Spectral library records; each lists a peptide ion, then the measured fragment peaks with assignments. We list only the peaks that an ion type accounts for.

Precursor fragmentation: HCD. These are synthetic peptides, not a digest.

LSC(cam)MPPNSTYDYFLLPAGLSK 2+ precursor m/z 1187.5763
ion at 133.042, 15 [imm. C(cam)]; ion at 234.145, 17 [y2]
ion at 309.155, 16 [int(PPN)]; ion at 343.143, 77 [b3-H2O]
ion at 361.153, 137 [b3]; ion at 379.110, 13 [int(SC(cam)M)]
ion at 404.250, 18 [y4]; ion at 464.199, 28 [a4]
ion at 492.194, 54 [b4]; ion at 572.339, 463 [y6]
ion at 589.246, 22 [b5]; ion at 685.424, 75 [y7]
ion at 798.510, 29 [y8]; ion at 800.341, 14 [b7]
ion at 887.374, 16 [b8]; ion at 932.980, 17 [y17-H2O 2+]
ion at 933.471, 43 [y17-NH3 2+]; ion at 941.982, 999 [y17 2+]
ion at 945.576, 31 [y9]; ion at 988.425, 16 [b9]
ion at 1007.500, 53 [y18 2+]; ion at 1087.518, 16 [y19 2+]
ion at 1108.641, 31 [y10]; ion at 1179.071, 42 [prec-NH3 2+]
ion at 1223.664, 21 [y11]; ion at 1386.731, 35 [y12]
ion at 1487.769, 27 [y13]; ion at 1574.810, 24 [y14]
ion at 1689.718, 18 [b14]; ion at 1690.733, 21 [b14 isotope]
ion at 1785.904, 49 [y16]; ion at 1802.811, 65 [b15]
ion at 1882.958, 150 [y17]
Reliability: 99%

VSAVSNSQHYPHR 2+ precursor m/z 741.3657
ion at 175.119, 424 [y1]; ion at 240.135, 429 [b3-H2O]
ion at 409.231, 999 [y3]; ion at 572.288, 457 [y4]
ion at 691.829, 456 [y12 2+]; ion at 709.358, 309 [y5]
ion at 1125.518, 763 [y9]
Reliability: 99%

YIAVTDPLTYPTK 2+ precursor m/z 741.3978
ion at 136.076, 87 [imm. Y]; ion at 143.118, 24 [int(AV-CO)]
ion at 171.113, 28 [int(AV)]; ion at 249.159, 765 [a2]
ion at 277.154, 614 [b2]; ion at 284.198, 17 [int(IAV)]
ion at 345.213, 187 [y3]; ion at 348.191, 490 [b3]
ion at 387.187, 27 [int(AVTD)]; ion at 419.265, 165 [a4]
ion at 447.260, 233 [b4]; ion at 508.277, 83 [y4]
ion at 518.271, 21 [y9 2+]; ion at 530.300, 25 [b5-H2O]
ion at 548.307, 70 [b5]; ion at 603.324, 117 [y11 2+]
ion at 609.325, 29 [y5]; ion at 645.325, 22 [b6-H2O]
ion at 659.865, 35 [y12 2+]; ion at 663.334, 103 [b6]
ion at 732.391, 103 [prec-H2O 2+]; ion at 819.460, 298 [y7]
ion at 934.487, 205 [y8]; ion at 974.520, 33 [b9]
ion at 1035.535, 745 [y9]; ion at 1119.567, 30 [b10-H2O]
ion at 1134.603, 310 [y10]; ion at 1137.580, 46 [b10]
ion at 1205.640, 999 [y11]
Reliability: 99%

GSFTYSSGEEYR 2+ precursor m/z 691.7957
ion at 120.081, 521 [imm. F]; ion at 136.076, 76 [imm. Y]
ion at 145.061, 31 [b2]; ion at 175.119, 69 [y1]
ion at 221.128, 79 [int(FT-CO)]; ion at 231.113, 61 [int(FT-H2O)]
ion at 237.123, 87 [int(TY-CO)]; ion at 247.108, 29 [int(TY-H2O)]
ion at 249.123, 101 [int(FT)]; ion at 265.117, 44 [int(TY)]
ion at 274.118, 203 [b3-H2O]; ion at 292.129, 45 [b3]
ion at 321.156, 31 [y2-NH3]; ion at 338.182, 160 [y2]
ion at 375.166, 149 [b4-H2O]; ion at 393.176, 108 [b4]
ion at 467.225, 66 [y3]; ion at 537.228, 35 [y9-H2O 2+]
ion at 538.228, 48 [b5-H2O]; ion at 596.265, 34 [y4]
ion at 610.764, 37 [y10-H2O 2+]; ion at 653.289, 211 [y5]
ion at 682.788, 37 [prec-H2O 2+]; ion at 740.320, 408 [y6]
ion at 809.341, 46 [y7-H2O]; ion at 827.352, 999 [y7]
ion at 972.407, 39 [y8-H2O]; ion at 990.416, 676 [y8]
ion at 1073.453, 39 [y9-H2O]; ion at 1091.463, 358 [y9]
ion at 1238.536, 32 [y10]
Reliability: 99%

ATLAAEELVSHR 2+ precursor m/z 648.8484
ion at 145.096, 88 [a2]; ion at 173.092, 178 [b2]
ion at 175.119, 221 [y1]; ion at 268.165, 609 [b3-H2O]
ion at 286.176, 319 [b3]; ion at 312.178, 256 [y2]
ion at 329.218, 96 [a4]; ion at 339.204, 71 [b4-H2O]
ion at 357.213, 326 [b4]; ion at 399.209, 385 [y3]
ion at 410.240, 120 [b5-H2O]; ion at 428.250, 97 [b5]
ion at 470.746, 165 [y8 2+]; ion at 498.278, 282 [y4]
ion at 506.267, 355 [y9 2+]; ion at 539.284, 59 [b6-H2O]
ion at 553.806, 51 [y10-H2O 2+]; ion at 557.294, 54 [b6]
ion at 562.806, 632 [y10 2+]; ion at 611.365, 293 [y5]
ion at 613.332, 284 [y11 2+]; ion at 639.842, 474 [prec-H2O 2+]
ion at 668.329, 66 [b7-H2O]; ion at 686.334, 94 [b7]
ion at 740.407, 435 [y6]; ion at 799.420, 110 [b8]
ion at 869.447, 700 [y7]; ion at 880.477, 65 [b9-H2O]
ion at 898.488, 60 [b9]; ion at 940.485, 999 [y8]
ion at 1011.518, 810 [y9]; ion at 1124.606, 199 [y10]
Reliability: 99%